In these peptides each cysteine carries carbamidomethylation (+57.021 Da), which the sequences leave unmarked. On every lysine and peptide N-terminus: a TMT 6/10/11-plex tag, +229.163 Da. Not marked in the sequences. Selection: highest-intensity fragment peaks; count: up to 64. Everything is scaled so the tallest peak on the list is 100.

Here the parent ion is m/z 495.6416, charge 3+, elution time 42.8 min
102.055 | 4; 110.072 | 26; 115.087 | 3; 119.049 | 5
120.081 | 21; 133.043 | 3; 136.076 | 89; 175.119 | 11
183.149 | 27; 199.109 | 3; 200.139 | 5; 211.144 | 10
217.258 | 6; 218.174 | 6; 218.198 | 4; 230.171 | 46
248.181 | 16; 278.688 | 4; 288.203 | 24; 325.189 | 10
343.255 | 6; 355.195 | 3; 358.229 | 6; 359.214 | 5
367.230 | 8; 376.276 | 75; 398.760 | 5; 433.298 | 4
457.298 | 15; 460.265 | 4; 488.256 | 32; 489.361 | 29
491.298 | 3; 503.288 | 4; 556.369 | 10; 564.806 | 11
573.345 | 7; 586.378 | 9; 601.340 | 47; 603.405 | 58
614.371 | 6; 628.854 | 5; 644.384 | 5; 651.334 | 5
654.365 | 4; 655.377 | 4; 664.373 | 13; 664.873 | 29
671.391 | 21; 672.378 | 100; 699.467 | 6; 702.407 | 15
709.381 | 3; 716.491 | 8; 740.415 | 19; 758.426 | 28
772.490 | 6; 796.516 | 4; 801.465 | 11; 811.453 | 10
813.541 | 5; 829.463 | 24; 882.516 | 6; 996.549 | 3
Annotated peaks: E immonium = 102.055; int(PI-28) = 183.149; int(PI) = 211.144; cleaved tag = 230.171; int(PIN) = 325.189; b1 = 359.214; y1 = 376.276; y5-17^2+ = 398.760; a2 = 460.265; b2 = 488.256; y2 = 489.361; a3 = 573.345; y3-17 = 586.378; b3 = 601.340; y3 = 603.405; a4 = 644.384; b4-18 = 654.365; b4 = 672.378; y4-17 = 699.467; y4 = 716.491; y5-17 = 796.516; y5 = 813.541; b6 = 882.516; b7 = 996.549
Matches: {"EEIAPINLK": 0.99}
PTMs: only the fixed ones
Chemical formula: C62[13C]8H119N13[15N]2O19
Calculated monoisotopic mass: 1483.9016 Da
Error: +0.9 ppm
Intensity explained: 51%
Protein's organism: Rattus norvegicus
Neutral mass: 1483.903 Da

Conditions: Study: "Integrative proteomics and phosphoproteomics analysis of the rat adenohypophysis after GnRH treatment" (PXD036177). In terms of species, the sample is from Rattus norvegicus. Conditions of this sample: material: adenohypophysis; multiplexed conditions: negative control and GnRH (gonadorelin) treated. The digestion used trypsin. Note that the data were acquired on Q Exactive HF with HCD fragmentation.